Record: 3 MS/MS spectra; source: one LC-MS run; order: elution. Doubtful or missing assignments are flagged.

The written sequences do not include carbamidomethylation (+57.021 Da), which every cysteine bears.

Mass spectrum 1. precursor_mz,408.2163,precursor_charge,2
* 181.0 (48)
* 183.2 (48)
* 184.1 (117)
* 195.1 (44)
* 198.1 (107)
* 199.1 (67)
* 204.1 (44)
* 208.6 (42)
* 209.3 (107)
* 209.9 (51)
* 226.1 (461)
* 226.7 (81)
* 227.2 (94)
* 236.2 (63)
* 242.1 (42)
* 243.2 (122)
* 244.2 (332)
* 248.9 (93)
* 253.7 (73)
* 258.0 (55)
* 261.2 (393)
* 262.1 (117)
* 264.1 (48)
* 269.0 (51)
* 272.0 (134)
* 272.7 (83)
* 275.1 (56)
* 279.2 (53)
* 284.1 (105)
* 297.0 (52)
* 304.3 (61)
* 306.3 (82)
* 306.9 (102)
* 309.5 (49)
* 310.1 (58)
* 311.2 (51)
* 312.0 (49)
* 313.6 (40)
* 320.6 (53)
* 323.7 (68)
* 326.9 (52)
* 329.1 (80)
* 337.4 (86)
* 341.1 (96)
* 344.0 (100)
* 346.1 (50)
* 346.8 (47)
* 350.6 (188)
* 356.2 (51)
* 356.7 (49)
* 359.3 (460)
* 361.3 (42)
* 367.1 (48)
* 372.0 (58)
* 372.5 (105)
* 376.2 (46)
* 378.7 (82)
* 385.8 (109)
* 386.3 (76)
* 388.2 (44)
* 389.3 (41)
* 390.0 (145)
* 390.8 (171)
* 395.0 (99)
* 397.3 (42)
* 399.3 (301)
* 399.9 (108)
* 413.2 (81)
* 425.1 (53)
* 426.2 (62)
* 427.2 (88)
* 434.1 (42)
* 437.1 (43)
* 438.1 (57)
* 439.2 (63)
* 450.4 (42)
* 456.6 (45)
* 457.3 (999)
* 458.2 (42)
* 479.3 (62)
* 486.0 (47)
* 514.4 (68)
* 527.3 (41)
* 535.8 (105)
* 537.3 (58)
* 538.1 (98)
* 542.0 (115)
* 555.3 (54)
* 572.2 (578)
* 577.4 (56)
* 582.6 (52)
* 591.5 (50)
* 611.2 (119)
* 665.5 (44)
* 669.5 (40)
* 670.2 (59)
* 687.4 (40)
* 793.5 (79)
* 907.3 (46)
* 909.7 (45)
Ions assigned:
- 261.2: y2 +NK
- 457.3: y4 +PV
- 572.2: y5 +D
- 244.2: b2 +DK
- 359.3: b3 +D
- 243.2: y2-H2O
- 226.1: b2-H2O
- 537.3: b5-H2O
- 399.3: precursor-H2O 2+
- 458.2: y4 iso1
Assignment: DKDPVNK
Conf.: probable
Monoisotopic mass: 814.4185 Da; Matched intensity: 37%; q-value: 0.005; Order not shown by the fragments: D1-K2, P4-V5, N6-K7

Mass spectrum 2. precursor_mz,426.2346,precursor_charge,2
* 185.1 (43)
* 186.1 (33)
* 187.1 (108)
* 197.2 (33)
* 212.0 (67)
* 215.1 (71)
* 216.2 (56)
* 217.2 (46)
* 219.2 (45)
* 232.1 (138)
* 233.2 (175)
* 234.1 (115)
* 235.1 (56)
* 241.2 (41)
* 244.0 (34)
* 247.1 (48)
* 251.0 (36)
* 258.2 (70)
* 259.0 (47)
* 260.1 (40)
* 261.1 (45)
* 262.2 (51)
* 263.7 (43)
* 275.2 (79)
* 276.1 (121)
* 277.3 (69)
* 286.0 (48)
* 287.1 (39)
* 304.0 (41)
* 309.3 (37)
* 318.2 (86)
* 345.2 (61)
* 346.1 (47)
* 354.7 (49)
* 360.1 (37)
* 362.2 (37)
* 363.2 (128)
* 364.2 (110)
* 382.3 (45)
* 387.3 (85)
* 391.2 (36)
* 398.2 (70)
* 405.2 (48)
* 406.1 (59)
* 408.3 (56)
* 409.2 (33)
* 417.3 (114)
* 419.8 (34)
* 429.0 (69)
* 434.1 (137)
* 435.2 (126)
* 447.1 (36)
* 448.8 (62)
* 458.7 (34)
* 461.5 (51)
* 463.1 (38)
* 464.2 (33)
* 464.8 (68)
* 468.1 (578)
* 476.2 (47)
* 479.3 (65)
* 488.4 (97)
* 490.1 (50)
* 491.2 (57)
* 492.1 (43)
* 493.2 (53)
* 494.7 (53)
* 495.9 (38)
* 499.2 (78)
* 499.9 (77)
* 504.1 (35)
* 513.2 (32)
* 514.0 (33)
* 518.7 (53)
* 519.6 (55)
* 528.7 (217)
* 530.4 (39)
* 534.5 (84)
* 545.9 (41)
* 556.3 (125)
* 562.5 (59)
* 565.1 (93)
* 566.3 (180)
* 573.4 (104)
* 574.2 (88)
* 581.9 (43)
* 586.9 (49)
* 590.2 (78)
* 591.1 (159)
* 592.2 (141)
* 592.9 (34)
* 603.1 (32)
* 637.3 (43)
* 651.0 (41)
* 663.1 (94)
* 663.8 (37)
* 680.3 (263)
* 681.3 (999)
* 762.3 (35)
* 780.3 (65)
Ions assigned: no ion series assigned
Assignment: no reliable match

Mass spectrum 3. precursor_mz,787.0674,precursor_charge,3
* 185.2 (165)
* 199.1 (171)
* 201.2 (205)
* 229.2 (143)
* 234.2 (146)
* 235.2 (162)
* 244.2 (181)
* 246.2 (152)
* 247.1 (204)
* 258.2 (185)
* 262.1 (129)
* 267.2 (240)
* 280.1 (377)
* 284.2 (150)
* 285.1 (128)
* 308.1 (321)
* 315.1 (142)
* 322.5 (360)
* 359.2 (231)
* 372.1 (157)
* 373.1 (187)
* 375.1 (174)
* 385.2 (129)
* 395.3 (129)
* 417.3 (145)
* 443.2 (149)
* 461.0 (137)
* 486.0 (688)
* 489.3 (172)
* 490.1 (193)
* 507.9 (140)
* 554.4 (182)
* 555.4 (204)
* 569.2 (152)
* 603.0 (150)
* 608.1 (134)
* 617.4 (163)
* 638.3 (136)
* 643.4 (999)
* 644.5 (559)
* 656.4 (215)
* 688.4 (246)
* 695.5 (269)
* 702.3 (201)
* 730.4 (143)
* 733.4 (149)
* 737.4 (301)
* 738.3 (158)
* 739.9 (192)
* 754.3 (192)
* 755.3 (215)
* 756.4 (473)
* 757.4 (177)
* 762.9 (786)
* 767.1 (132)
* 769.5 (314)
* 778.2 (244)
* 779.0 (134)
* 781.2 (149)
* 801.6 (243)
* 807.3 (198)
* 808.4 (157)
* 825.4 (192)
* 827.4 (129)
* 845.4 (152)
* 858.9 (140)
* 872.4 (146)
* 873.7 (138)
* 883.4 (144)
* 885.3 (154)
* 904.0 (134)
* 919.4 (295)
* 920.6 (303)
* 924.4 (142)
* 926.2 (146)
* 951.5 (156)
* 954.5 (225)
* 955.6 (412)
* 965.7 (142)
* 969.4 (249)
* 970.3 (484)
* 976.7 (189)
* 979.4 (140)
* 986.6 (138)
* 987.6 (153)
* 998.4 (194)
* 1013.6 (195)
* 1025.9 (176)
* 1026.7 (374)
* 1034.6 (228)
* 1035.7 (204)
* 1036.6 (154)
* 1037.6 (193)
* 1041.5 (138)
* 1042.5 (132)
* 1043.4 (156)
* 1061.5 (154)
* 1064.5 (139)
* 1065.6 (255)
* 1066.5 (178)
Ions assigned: no ion series assigned
Assignment: none found

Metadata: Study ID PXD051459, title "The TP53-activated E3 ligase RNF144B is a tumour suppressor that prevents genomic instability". Sample: Mus musculus. GFP-sorted MEFs lysed in 6 M urea/200 mM ammonium bicarbonate, sonicated, digested with trypsin and Lys-C; 2 µg analysed label-free by LC-MS/MS with a 90 min gradient on an Orbitrap Eclipse; Proteome Discoverer/Mascot search. Experimental condition: material: oncogene-expressing (E1A, HRas G12V) mouse embryonic fibroblasts; genotype: control shRNA (Renilla); medium: DMEM with 10% FBS. Peptides were generated by digestion with trypsin. The peptide ions were fragmented by HCD; the mass spectrometer was Orbitrap Eclipse. Expect fragment mass errors of up to 0.5 m/z.